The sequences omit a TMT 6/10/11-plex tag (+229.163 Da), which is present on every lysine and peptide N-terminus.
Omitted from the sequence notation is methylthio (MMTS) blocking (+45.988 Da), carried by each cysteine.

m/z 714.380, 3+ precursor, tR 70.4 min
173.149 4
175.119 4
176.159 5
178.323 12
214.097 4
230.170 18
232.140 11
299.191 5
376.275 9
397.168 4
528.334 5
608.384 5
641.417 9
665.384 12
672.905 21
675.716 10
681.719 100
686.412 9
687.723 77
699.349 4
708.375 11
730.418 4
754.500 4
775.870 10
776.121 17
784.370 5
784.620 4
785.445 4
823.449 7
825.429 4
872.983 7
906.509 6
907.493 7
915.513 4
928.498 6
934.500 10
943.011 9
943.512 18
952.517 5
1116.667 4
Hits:
1) S[+79.9663]VGEDEKLASLLEGR, firm, 99%
PTMs: phosphorylation on S1 | Monoisotopic mass: 2140.1183 Da | Cleavages seen: 7 of 14 | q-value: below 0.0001 | Measured neutral mass: 2140.118 Da | Stretches of unproven order: G3-E4, K7-E13
Ions assigned:
173.149 4 n/a
175.119 4 y1
176.159 5 n/a
178.323 12 n/a
214.097 4 n/a
230.170 18 whole tag
232.140 11 y2
299.191 5 n/a
376.275 9 n/a
397.168 4 b1
528.334 5 n/a
608.384 5 y9 2+
641.417 9 n/a
665.384 12 n/a
672.905 21 y10 2+
675.716 10 n/a
681.719 100 prec-H3PO4 3+
686.412 9 n/a
687.723 77 n/a
699.349 4 b5-H3PO4
708.375 11 prec-H2O 3+
730.418 4 y11 2+
754.500 4 n/a
775.870 10 n/a
776.121 17 n/a
784.370 5 n/a
784.620 4 n/a
785.445 4 b11-H3PO4 2+
823.449 7 y13 2+
825.429 4 b11-H2O 2+
872.983 7 y14 2+
906.509 6 b13-H3PO4 2+
907.493 7 n/a
915.513 4 n/a
928.498 6 n/a
934.500 10 n/a
943.011 9 n/a
943.512 18 n/a
952.517 5 n/a
1116.667 4 n/a

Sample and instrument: The specimen is from Mus musculus. Recorded for this sample: strain: C57BL/6J; material: quadriceps muscle; extract: TiO2 phosphopeptide enrichment (acetyl-lysine flow-through); sex: male; mixed groups: young, aged, aged + Corylin, pooled reference. The protein sample was treated with trypsin for digestion. Recorded on Orbitrap Fusion Lumos.